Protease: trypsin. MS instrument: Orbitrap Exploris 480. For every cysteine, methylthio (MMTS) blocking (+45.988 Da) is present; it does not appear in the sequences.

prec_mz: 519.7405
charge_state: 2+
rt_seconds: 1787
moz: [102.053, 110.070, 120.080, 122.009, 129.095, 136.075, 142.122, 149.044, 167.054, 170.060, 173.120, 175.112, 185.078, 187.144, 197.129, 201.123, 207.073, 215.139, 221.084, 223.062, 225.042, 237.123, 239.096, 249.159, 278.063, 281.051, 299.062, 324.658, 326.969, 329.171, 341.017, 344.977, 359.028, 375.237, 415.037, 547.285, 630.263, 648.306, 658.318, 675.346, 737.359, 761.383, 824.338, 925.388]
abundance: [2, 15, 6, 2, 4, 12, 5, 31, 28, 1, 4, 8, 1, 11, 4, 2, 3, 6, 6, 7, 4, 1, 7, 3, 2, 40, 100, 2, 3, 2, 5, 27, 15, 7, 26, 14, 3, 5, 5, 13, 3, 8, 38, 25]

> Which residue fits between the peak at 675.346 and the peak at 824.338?
Observed 148.992, residue mass 148.997, matched to cysteine (C) with methylthio (MMTS) blocking.

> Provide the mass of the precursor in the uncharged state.
1037.466 Da, obtained as 2 × (m/z − 1.00728).

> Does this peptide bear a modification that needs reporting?
No modification to report.

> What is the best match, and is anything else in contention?
ITCQGDSLR
Est. probability: 0.99

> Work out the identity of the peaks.
y7 = 824.338 | y8 = 925.388 | y5 = 547.285 | y6 = 675.346 | a2 = 187.144 | y3 = 375.237 | b2 = 215.139 | y6-17 = 658.318 | b2-18 = 197.129 | y6-18(2+) = 329.171 | y4-17(2+) = 237.123